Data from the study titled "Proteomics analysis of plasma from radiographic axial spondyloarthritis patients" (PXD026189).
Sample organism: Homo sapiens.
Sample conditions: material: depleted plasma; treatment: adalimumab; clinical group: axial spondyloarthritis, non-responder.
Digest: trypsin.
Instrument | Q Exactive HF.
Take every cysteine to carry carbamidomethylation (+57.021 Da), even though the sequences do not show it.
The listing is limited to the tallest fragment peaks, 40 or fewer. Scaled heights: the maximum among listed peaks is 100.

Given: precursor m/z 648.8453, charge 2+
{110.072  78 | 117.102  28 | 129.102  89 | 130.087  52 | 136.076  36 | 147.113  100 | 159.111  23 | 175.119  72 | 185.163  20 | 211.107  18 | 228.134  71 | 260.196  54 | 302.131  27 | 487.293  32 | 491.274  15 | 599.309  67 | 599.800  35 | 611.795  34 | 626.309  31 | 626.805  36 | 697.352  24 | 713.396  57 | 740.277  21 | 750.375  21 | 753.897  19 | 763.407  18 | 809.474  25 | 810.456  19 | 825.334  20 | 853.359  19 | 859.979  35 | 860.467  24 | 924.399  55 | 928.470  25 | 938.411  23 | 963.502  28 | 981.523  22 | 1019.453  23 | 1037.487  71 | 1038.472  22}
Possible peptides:
1. VSEGN[Deamidated]HDIALIK - fairly confident, 95%
Formula: C56H93N15O20; Calculated monoisotopic mass: 1295.6721 Da; Protein match: Plasma kallikrein (KLKB1, P03952); Location: 477-488
Ion assignments: 147.113 [y1], 260.196 [y2], 809.474 [y7], 981.523 [y9], 491.274 [y9^2], 599.309 [y11^2], 740.277 [b7], 853.359 [b8], 924.399 [b9], 1037.487 [b10], 129.102 [y1-H2O], 130.087 [y1-NH3], 159.111 [a2], 110.072 [imm(H)]